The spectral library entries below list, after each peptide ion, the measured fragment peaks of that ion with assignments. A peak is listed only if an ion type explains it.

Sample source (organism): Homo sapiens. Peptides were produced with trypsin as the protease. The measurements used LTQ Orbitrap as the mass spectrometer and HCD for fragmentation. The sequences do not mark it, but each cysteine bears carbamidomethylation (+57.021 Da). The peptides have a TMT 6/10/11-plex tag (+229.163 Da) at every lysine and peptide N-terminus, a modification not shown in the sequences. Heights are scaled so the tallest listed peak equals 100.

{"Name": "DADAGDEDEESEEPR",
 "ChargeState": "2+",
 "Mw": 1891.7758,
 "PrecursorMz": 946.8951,
 "peak_mz": [102.055, 175.119, 187.071, 230.170, 245.076, 255.145, 259.093, 272.171, 345.197, 388.239, 401.214, 416.233, 531.260, 602.298, 617.288, 659.315, 746.331, 774.346, 875.373, 903.387, 990.395, 1018.413, 1119.444, 1147.454, 1276.495, 1291.489, 1362.530, 1492.578, 1548.585, 1621.615],
 "intensity": [7, 11, 6, 24, 13, 22, 5, 100, 26, 6, 10, 11, 71, 13, 20, 6, 10, 39, 32, 12, 6, 33, 25, 12, 13, 8, 27, 7, 8, 11],
 "annotation": ["imm E", "y1", "int AD", "cleaved tag", "int DE", "y2-NH3", "int EE", "y2", "b1", "a2", "y3", "b2", "b3", "b4", "y5", "b5", "y6", "b6", "y7", "b7", "y8", "b8", "y9", "b9", "b10", "y11", "y12", "b12", "y14", "b13"]}
Conf.: confident, 99%

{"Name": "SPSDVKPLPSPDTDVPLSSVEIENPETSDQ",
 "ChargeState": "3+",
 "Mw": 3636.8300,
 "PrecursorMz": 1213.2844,
 "peak_mz": [147.076, 183.149, 199.108, 211.144, 212.103, 227.102, 230.170, 244.092, 262.103, 298.176, 310.139, 317.202, 328.150, 341.145, 397.171, 429.161, 450.182, 530.208, 536.822, 613.246, 613.318, 616.313, 641.891, 658.266, 676.277, 715.381, 733.933, 790.321, 839.972, 939.005, 939.502, 948.009, 988.539, 997.544, 1046.073, 1046.568, 1072.638, 1102.616, 1146.127, 1180.643, 1189.644, 1230.173, 1239.181, 1254.783, 1282.771, 1303.700, 1466.862],
 "intensity": [10, 4, 6, 5, 5, 17, 15, 5, 12, 6, 9, 15, 15, 4, 6, 5, 13, 20, 27, 5, 13, 32, 35, 11, 53, 9, 21, 8, 24, 4, 6, 100, 5, 85, 5, 7, 24, 12, 6, 6, 4, 7, 4, 4, 19, 12, 4],
 "annotation": ["y1", "int PL-CO", "int PE-CO", "int PL", "int NP", "int PE", "cleaved tag", "y2-H2O", "y2", "int LPS", "int PET-H2O", "b1", "int PET", "int ENP", "int PSPD", "int PDTD", "y4", "int PETSD", "b6 2+", "int PSPDTD", "int PLSSVE", "b4", "b8 2+", "y6-H2O", "y6", "b5", "b10 2+", "y7", "b12 2+", "b14-H2O 2+", "b14-NH3 2+", "b14 2+", "b15-H2O 2+", "b15 2+", "b16 2+", "b16 2+ M+1", "b6", "b17 2+", "b18 2+", "b19-H2O 2+", "b19 2+", "b20-H2O 2+", "b20 2+", "a8", "b8", "b21 2+", "b10"]}
Conf.: confident, 99%

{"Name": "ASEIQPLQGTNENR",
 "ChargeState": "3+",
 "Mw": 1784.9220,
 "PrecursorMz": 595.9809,
 "peak_mz": [101.071, 175.119, 183.149, 211.144, 230.170, 242.149, 272.135, 273.212, 289.161, 301.207, 339.202, 388.239, 400.685, 418.204, 489.286, 499.270, 514.758, 515.220, 517.281, 532.246, 569.782, 602.370, 612.354, 630.365, 633.293, 672.304, 673.292, 690.315, 730.428, 740.414, 758.423, 800.362, 801.349, 818.373, 931.457, 968.562, 1010.496, 1011.486, 1028.509],
 "intensity": [12, 7, 24, 10, 5, 4, 4, 2, 11, 5, 9, 6, 5, 3, 10, 3, 4, 2, 100, 5, 2, 9, 3, 55, 6, 4, 3, 45, 11, 2, 68, 8, 19, 46, 12, 3, 2, 5, 42],
 "annotation": ["imm Q", "y1", "int PL-CO", "int PL", "cleaved tag", "int IQ", "y2-NH3", "a1", "y2", "b1", "int IQP", "b2", "y7-H2O 2+", "y3", "a3", "b3-H2O", "y9 2+", "y4-NH3", "b3", "y4", "y10-H2O 2+", "a4", "b4-H2O", "b4", "y5", "y6-H2O", "y6-NH3", "y6", "a5", "b5-H2O", "b5", "y7-H2O", "y7-NH3", "y7", "y8", "b7", "y9-H2O", "y9-NH3", "y9"]}
Conf.: confident, 99%

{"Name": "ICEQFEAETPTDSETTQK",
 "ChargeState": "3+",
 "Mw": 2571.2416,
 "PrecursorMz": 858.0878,
 "peak_mz": [101.071, 102.055, 120.081, 230.170, 314.134, 343.253, 376.275, 503.285, 504.333, 605.381, 618.319, 632.327, 706.429, 835.468, 907.454, 922.504, 1036.494, 1107.533, 1138.576, 1235.629, 1236.577, 1337.615],
 "intensity": [22, 22, 61, 75, 31, 23, 94, 25, 63, 66, 33, 47, 96, 23, 72, 36, 100, 63, 22, 89, 83, 42],
 "annotation": ["imm Q", "imm E", "imm F", "cleaved tag", "int PTD", "b1", "y1", "b2", "y2", "y3", "y9 2+", "b3", "y4", "y5", "b5", "y6", "b6", "b7", "y8", "y9", "b8", "b9"]}
Conf.: confident, 99%

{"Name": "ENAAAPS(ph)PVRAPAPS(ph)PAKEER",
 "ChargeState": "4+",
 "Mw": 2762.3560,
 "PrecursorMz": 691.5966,
 "peak_mz": [175.119, 230.170, 304.161, 359.212, 473.254, 479.778, 544.292, 562.816, 602.833, 605.326, 615.329, 638.355, 646.861, 658.370, 667.100, 667.350, 682.376, 686.365, 722.395, 722.899, 852.439, 854.430, 941.522],
 "intensity": [18, 12, 27, 7, 4, 100, 10, 8, 6, 4, 22, 18, 10, 7, 33, 38, 5, 29, 7, 11, 18, 7, 6],
 "annotation": ["y1", "cleaved tag", "y2", "b1", "b2", "y6 2+", "b3", "y8-H3PO4 2+", "b10-H3PO4 2+", "y14 3+", "b4", "b11-H3PO4 2+", "y10-H3PO4 2+", "a5", "prec-H3PO4 4+", "prec-H3PO4 4+ M+1", "y11-H3PO4 2+", "b5", "b13-H3PO4 2+", "b13-H3PO4 2+ M+1", "b7-H3PO4", "b15-H3PO4 2+", "y6-NH3"]}
Conf.: confident, 99%

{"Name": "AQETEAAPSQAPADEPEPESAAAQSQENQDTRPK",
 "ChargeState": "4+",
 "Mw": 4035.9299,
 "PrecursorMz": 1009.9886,
 "peak_mz": [101.071, 141.102, 169.097, 185.092, 199.108, 227.102, 230.170, 284.124, 295.140, 313.150, 365.742, 384.187, 385.169, 413.166, 429.265, 456.207, 473.328, 558.307, 639.261, 659.354, 696.014, 716.372, 730.475, 771.384, 780.401, 780.903, 788.397, 815.918, 831.438, 851.437, 859.434, 886.955, 902.476, 908.766, 912.458, 930.471, 1035.008, 1043.520, 1087.601, 1114.555, 1148.056, 1156.567, 1212.081, 1212.583, 1216.648, 1221.088, 1242.613, 1278.601, 1313.650, 1362.645, 1431.740],
 "intensity": [3, 3, 4, 3, 4, 10, 3, 13, 9, 16, 4, 12, 6, 16, 3, 3, 8, 4, 6, 5, 6, 5, 23, 3, 4, 4, 22, 7, 3, 8, 36, 4, 6, 6, 3, 100, 4, 36, 4, 4, 4, 30, 3, 6, 3, 5, 7, 3, 13, 11, 3],
 "annotation": ["imm Q", "int AP-CO", "int AP", "int PS", "int EP-CO", "int EP", "cleaved tag", "int PAD", "int PSQ-H2O", "int PSQ", "y4 2+", "int APSQ", "int PESA", "int PADE", "b2", "int PESAA", "y2", "b3", "int PADEPE", "b4", "y17 3+", "y10 2+", "y4", "y19 3+", "y11 2+", "y11 2+ M+1", "b5", "y12 2+", "a6", "y13 2+", "b6", "y14 2+", "a7", "y23 3+", "b7-H2O", "b7", "y17-NH3 2+", "y17 2+", "y7", "b9", "y19-NH3 2+", "y19 2+", "y20-H2O 2+", "y20-NH3 2+", "y8", "y20 2+", "b10", "y21 2+", "b11", "y23 2+", "y10"]}
Conf.: confident, 99%